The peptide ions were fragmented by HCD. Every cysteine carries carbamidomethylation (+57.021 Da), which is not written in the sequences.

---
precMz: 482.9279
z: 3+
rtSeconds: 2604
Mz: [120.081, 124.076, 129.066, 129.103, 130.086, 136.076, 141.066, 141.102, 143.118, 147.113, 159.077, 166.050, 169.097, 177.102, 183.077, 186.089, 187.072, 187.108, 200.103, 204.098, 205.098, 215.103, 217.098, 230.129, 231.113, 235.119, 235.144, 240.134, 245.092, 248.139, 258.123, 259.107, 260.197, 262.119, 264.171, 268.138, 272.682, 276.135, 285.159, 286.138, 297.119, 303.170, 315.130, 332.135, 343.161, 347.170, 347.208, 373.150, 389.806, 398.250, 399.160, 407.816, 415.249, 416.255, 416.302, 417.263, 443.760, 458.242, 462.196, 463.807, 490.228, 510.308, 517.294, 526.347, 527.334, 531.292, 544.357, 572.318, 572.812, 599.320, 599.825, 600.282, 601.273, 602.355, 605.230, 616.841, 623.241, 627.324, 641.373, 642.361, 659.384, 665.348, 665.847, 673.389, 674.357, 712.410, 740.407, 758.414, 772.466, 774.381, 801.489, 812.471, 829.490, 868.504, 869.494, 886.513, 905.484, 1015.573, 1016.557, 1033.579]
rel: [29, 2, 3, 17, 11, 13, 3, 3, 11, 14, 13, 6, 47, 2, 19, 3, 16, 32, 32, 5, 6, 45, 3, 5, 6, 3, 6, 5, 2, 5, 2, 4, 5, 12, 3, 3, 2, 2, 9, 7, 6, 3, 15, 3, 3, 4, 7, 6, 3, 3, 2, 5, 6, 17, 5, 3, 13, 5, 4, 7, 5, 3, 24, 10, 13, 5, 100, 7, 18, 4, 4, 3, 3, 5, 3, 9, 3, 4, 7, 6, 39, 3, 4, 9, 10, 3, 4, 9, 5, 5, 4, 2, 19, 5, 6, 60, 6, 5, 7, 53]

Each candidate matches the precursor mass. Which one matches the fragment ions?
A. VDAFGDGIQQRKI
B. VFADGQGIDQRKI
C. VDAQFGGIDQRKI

Candidate C. b and y ions with a match: 9 for A, 10 for B and 16 for C.

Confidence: very strong, 99%
Fragment ions: [(544.357, "y4"), (886.513, "y8"), (1033.579, "y9"), (215.103, "b2"), (659.384, "y5"), (200.103, "int. AQ"), (187.108, "a2"), (120.081, "Imm-F"), (517.294, "y9^2"), (829.490, "y7"), (572.812, "y10-NH3^2"), (187.072, "int. DA"), (315.130, "int. DAQ"), (443.760, "y8^2"), (159.077, "int. DA-CO"), (527.334, "y4-NH3"), (262.119, "int. FGG"), (526.347, "y4-H2O"), (674.357, "y12^2"), (616.841, "y11^2"), (286.138, "b3"), (572.318, "y10-H2O^2"), (641.373, "y5-H2O"), (1016.557, "y9-NH3"), (205.098, "int. FG"), (642.361, "y5-NH3"), (415.249, "y7^2"), (260.197, "y2"), (772.466, "y6"), (868.504, "y8-H2O"), (248.139, "int. QF-CO"), (416.302, "y3"), (1015.573, "y9-H2O"), (462.196, "int. DAQF"), (347.170, "int. AQF"), (665.847, "y12-NH3^2"), (343.161, "int. GGID"), (600.282, "b6-H2O"), (665.348, "y12-H2O^2"), (264.171, "y4-NH3^2"), (177.102, "int. FG-CO"), (272.682, "y4^2"), (812.471, "y7-NH3"), (276.135, "int. QF")]